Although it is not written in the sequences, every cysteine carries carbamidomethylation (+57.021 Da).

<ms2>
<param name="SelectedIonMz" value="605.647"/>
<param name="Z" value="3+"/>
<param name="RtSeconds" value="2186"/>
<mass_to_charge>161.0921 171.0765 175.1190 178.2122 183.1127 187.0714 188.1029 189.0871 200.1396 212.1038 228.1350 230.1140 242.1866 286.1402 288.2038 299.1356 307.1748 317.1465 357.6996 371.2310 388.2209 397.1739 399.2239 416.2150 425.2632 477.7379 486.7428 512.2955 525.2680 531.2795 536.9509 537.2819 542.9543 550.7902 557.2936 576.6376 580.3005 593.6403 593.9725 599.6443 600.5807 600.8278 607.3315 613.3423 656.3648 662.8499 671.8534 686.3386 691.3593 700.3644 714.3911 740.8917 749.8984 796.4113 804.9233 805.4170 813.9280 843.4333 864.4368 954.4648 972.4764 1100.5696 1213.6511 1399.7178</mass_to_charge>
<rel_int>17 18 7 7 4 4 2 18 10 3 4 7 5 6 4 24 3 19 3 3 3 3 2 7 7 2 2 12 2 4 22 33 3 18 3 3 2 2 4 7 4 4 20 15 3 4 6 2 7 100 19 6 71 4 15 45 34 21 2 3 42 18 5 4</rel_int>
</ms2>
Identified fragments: 175.12 y(1) +R; 288.20 y(2) +L; 425.26 y(3) +H; 512.30 y(4) +S; 613.34 y(5) +T; 307.17 y(5) 2+; 714.39 y(6) +T; 357.70 y(6) 2+; 843.43 y(7) +E; 972.48 y(8) +E; 486.74 y(8) 2+; 1100.57 y(9) +K; 550.79 y(9) 2+; 1213.65 y(10) +I; 607.33 y(10) 2+; 671.85 y(11) 2+ +E; 1399.72 y(12) +G; 700.36 y(12) 2+; 749.90 y(13) 2+ +V; 813.93 y(14) 2+ +Q; 542.95 y(14) 3+; 576.64 y(15) 3+ +T; 189.09 b(2) +ST; 317.15 b(3) +Q; 416.22 b(4) +V; 954.46 y(8)-H2O; 477.74 y(8)-H2O 2+; 662.85 y(11)-H2O 2+; 691.36 y(12)-H2O 2+; 740.89 y(13)-H2O 2+; 804.92 y(14)-H2O 2+; 805.42 y(14)-NH3 2+; 171.08 b(2)-H2O; 299.14 b(3)-H2O; 161.09 a(2); 388.22 a(4); 599.64 prec-H2O 3+; 187.07 internal GE; 200.14 internal QV-CO; 212.10 internal TQ-H2O; 228.14 internal QV; 230.11 internal TQ; 242.19 internal IK; 286.14 internal VGE; 371.23 internal EIK; 399.22 internal VGEI
Best hit: STQVGEIKEETTSHLR
Confidence: very high, 99%
Formula: C75H127N23O29; Calculated mass: 1813.9170 Da; Matched intensity: 86%; Cleavages seen: 15 of 15; Organism: Macaca mulatta; Precursor neutral mass: 1813.919 Da

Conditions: The sample comes from Macaca mulatta. Experimental condition: material: depleted plasma; health: cortical injury of primary motor cortex; time: 14 days after injury (before second infusion). Proteolysis: trypsin. The instrument in this experiment was Orbitrap Fusion Lumos; ions were fragmented by HCD.